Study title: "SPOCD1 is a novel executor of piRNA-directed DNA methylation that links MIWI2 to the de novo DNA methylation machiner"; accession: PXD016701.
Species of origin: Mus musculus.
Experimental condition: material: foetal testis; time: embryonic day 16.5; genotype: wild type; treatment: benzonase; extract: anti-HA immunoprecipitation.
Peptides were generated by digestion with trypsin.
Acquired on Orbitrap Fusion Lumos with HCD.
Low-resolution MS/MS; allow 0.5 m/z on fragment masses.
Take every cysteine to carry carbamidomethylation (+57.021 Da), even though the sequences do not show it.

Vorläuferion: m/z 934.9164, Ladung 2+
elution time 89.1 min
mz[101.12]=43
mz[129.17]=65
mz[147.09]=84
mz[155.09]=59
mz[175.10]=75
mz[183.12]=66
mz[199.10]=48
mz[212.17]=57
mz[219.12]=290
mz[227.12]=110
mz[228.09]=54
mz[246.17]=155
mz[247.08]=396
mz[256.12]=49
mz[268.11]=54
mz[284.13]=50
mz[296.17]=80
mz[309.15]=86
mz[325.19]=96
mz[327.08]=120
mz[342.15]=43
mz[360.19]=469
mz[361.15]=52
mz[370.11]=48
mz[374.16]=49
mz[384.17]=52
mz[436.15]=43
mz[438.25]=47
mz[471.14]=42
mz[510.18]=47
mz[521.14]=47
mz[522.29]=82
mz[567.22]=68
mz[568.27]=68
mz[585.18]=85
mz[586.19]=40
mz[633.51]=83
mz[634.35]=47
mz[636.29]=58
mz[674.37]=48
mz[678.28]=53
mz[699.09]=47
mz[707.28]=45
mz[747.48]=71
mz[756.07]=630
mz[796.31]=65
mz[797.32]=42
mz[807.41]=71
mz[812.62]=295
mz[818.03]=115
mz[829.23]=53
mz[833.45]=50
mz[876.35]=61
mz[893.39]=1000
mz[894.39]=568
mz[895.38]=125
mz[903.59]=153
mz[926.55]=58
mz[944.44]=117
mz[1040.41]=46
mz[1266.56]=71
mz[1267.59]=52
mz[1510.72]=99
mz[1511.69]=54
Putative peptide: ESQGSGGPEFPCNSFLR (99%)
Mods: only the fixed ones
Chemical formula: C79H117N23O28S
Explained intensity: 36%
Bonds covered: 7 of 16
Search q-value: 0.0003
Protein match: Homeobox protein Hox-D9 (Hoxd9, P28357)
Protein's organism: Mus musculus
Annotated peaks:
- y7, 893.39
- y7 isotope, 894.39
- b3-H2O, 327.08
- y15-H2O++, 818.03
- b7-H2O, 585.18
- y4, 522.29
- y1, 175.10
- y10, 1266.56
- y6, 796.31
- y7-NH3, 876.35
- y5, 636.29
- b9, 829.23
- b4-H2O, 384.17
- y10 isotope, 1267.59
- a4, 374.16
- b2-H2O, 199.10
- y8, 1040.41
- b5-H2O, 471.14
- y6 isotope, 797.32